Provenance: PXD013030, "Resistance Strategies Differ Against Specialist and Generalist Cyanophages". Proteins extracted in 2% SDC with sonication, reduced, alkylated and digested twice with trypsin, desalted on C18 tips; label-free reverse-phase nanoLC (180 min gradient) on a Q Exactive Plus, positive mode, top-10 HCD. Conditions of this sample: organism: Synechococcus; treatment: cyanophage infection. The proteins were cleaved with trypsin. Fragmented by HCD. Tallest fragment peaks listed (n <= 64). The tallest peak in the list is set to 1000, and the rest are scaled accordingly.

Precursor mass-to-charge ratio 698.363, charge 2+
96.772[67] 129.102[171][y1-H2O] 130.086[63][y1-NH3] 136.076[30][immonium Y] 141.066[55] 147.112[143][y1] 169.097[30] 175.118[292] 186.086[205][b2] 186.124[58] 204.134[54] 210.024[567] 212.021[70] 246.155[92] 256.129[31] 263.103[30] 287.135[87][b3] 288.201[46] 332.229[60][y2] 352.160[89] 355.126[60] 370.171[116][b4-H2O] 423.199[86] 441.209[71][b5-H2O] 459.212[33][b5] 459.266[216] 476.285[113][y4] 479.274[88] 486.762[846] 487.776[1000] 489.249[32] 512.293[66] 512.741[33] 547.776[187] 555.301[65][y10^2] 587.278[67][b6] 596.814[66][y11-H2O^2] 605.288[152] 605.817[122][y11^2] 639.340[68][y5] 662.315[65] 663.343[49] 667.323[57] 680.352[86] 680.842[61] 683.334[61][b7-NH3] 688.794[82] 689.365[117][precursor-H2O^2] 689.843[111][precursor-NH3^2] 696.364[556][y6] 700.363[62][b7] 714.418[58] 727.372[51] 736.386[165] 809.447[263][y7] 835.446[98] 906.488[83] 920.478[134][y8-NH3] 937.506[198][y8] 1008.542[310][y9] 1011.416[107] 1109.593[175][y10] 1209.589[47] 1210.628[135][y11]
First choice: ANTTAQIGYGSK[+57.0215]K
Est. probability: 75%
Precursor neutral mass: 1394.711 Da